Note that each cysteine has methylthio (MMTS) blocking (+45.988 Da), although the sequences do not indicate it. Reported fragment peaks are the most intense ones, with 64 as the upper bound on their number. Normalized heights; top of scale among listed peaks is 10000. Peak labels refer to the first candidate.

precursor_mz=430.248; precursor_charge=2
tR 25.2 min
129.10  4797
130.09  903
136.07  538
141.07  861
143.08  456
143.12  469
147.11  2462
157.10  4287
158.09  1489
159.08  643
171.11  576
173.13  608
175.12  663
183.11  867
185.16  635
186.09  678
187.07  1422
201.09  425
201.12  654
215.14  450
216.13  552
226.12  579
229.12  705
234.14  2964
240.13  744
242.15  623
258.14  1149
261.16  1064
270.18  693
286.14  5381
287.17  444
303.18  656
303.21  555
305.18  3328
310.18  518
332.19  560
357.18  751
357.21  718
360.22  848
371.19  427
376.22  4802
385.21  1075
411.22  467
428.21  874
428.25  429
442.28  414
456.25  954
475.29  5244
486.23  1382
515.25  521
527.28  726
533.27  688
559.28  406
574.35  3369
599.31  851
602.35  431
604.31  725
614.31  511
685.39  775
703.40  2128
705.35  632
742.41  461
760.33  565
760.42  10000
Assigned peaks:
ion	m/z
y1	147.11
y2	234.14
y3	305.18
y4	376.22
y5	475.29
y6	574.35
y7	703.40
y8	760.42
b2	157.10
b3	286.14
b4	385.21
y1-NH3	130.09
y2-H2O	216.13
y3-H2O	287.17
y7-H2O	685.39
y8-H2O	742.41
a2	129.10
a3	258.14
a4	357.21
internal AS-H2O	141.07
internal AA	143.08
internal VA-CO	143.12
internal AS	159.08
internal VA	171.11
internal GE	187.07
internal EV-CO	201.12
internal EV	229.12
internal VAA	242.15
internal VVA	270.18
Proposed sequence: VGEVVAASK
Assignment confidence: 99%
PTMs: none
Chemical formula: C37H66N10O13
Share of listed intensity explained: 72%
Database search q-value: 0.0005
Measured neutral mass: 858.481 Da
Stretches of unproven order: none

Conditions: The sample under study is from Marchantia polymorpha. Digestion enzyme: trypsin. Instrument: Orbitrap Exploris 480, HCD.